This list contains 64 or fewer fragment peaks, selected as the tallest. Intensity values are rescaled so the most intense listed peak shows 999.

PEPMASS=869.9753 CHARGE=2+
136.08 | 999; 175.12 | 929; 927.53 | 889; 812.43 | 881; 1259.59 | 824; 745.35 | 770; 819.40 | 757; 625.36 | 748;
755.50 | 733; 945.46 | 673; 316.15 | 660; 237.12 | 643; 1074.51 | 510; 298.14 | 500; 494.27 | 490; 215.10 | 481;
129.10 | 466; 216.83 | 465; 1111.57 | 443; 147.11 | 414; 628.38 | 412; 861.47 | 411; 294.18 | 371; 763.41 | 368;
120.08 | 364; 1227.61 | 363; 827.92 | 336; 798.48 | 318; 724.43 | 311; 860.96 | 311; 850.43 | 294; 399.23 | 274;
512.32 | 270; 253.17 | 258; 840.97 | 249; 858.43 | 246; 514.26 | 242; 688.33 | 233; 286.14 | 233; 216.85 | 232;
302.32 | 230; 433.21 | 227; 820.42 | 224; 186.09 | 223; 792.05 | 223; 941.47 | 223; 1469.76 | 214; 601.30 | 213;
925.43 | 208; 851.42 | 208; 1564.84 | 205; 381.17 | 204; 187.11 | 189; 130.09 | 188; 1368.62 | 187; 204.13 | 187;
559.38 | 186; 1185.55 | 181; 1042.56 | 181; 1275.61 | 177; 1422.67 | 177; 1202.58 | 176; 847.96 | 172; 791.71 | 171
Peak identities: 175.12: y1 | 927.53: y9 | 812.43: b7 | 1111.57: b10 | 628.38: y6 | 861.47: p-NH3²⁺ | 798.48: y8 | 724.43: y7-NH3 | 860.96: p-H2O²⁺ | 512.32: b4 | 253.17: b2-NH3 | 941.47: b8 | 1469.76: y14 | 1564.84: b15 | 1042.56: y10
Match: IRLENADEGIPATAIR 90%
Matched intensity: 26%
Bond coverage: 7 of 15
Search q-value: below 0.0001
Protein match: cyclin-dependent kinase (QR46_1334, A0A132NX73)
Protein positions: 42-57
Neutral mass: 1737.936 Da
Order not fixed by the main ion series: I1-R2, L3-E4, N5-A6, G9-I10, P11-I15

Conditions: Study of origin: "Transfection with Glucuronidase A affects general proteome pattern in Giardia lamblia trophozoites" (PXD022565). Sampled organism(s): Giardia duodenalis assemblage B. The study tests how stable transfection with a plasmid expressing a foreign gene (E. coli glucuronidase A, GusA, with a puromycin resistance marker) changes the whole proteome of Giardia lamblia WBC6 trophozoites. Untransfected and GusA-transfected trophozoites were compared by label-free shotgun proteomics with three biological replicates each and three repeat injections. The sample: strain: WBC6; material: trophozoites; genotype: wild type (untransfected); medium: modified TYI-S-33. Cleavage enzyme: trypsin. Run on Q Exactive HF, fragmented with HCD.